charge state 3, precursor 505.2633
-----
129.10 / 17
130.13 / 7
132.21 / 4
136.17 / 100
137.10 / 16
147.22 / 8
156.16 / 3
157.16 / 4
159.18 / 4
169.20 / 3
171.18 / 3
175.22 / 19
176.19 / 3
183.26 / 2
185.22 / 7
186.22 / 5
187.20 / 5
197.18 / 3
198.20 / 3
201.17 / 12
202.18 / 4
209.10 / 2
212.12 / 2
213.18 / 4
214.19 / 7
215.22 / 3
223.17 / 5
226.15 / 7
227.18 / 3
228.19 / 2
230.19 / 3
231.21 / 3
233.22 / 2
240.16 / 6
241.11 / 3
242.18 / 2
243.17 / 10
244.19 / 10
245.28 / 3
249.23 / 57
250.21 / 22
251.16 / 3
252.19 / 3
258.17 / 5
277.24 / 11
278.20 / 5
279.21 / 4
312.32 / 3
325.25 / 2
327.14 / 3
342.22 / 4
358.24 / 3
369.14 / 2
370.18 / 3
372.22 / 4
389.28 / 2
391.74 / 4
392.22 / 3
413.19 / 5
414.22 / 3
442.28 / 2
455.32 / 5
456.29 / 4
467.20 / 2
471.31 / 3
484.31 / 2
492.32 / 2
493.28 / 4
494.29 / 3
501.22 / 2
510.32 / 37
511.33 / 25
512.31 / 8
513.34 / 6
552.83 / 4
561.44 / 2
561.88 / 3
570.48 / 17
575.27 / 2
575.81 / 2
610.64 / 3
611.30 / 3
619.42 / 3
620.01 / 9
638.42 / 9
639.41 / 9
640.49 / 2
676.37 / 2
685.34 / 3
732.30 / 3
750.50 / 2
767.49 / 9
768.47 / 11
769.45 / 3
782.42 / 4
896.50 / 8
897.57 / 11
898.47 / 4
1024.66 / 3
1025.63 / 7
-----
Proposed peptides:
#1 YIVNQEEKPTHR: firm
Monoisotopic mass: 1512.7685 Da; Intensity explained: 38%; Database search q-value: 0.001; Protein match: Dehydrogenase/reductase SDR family member 7 (411863, A0A7M7R794); Species: Apis mellifera; Precursor neutral mass: 1512.768 Da; Residues the ladder does not order: Y1-I2, V3-N4, P9-T10
Peak labels: 136.17: imm(Y) | 175.22: y1+ | 249.23: a2+ | 277.24: b2+ | 312.32: y2+ | 358.24: b3-H2O+ | 492.32: y4-H2O+ | 510.32: y4+ | 619.42: y10++ | 638.42: y5+ | 767.49: y6+ | 896.50: y7+ | 1024.66: y8+

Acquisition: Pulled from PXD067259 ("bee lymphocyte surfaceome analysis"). Species: Apis mellifera. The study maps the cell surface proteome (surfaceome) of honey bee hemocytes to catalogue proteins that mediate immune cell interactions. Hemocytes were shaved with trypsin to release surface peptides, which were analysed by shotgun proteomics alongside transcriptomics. Experimental condition: material: hemocytes; extract: cell-surface tryptic shaving peptides. Protein digestion was performed with trypsin. These are HCD spectra acquired on Orbitrap Exploris 240. MS2 resolution: low (0.5 m/z tolerance).